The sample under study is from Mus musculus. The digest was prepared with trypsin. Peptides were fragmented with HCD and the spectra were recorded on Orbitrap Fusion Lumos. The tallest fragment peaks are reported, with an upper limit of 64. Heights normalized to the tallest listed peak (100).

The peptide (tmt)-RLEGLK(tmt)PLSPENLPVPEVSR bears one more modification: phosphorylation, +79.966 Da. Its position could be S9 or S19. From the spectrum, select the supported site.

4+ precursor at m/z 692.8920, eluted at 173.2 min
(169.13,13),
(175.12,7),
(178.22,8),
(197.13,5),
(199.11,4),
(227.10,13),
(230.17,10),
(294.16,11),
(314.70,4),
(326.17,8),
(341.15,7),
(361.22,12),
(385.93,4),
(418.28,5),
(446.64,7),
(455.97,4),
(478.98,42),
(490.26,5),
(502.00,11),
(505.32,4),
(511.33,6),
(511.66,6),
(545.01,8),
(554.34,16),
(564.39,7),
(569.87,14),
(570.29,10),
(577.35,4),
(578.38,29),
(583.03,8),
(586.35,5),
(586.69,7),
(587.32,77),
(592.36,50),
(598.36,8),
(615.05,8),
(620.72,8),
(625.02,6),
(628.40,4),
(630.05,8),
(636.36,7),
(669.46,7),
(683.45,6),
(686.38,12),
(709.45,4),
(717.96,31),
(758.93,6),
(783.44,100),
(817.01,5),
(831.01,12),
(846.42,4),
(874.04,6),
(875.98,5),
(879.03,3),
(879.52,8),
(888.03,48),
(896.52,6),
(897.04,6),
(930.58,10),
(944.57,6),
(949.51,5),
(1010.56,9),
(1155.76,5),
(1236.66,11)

The signal assigned to y(3) at 361.22, y(5) at 587.32 and y(7) at 783.44 is compatible with S9 and not with S19. The modified site is S9, giving (tmt)-RLEGLK(tmt)PLS(ph)PENLPVPEVSR.

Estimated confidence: confident, 99%
Fragment annotation: 783.44 -> y(7), 587.32 -> y(5), 888.03 -> b(12)-98^2, 717.96 -> b(9)-98^2, 578.38 -> b(6)^2, 569.87 -> b(6)-17^2, 227.10 -> internal PE, 169.13 -> internal PV-28, 831.01 -> b(11)-98^2, 361.22 -> y(3), 686.38 -> y(6), 1236.66 -> y(11), 294.16 -> y(5)^2, 570.29 -> y(5)-17, 230.17 -> tag ion, 1010.56 -> y(9), 326.17 -> internal VPE, 175.12 -> y(1), 341.15 -> internal PEN, 944.57 -> b(13)-98^2, 896.52 -> y(8), 683.45 -> b(8)^2, 625.02 -> b(12)^3, 490.26 -> y(4), 418.28 -> b(7)^3, 197.13 -> internal PV, 1155.76 -> b(6), 385.93 -> b(6)^3, 455.97 -> b(8)^3, 628.40 -> b(3), 314.70 -> b(3)^2, 199.11 -> internal PE-28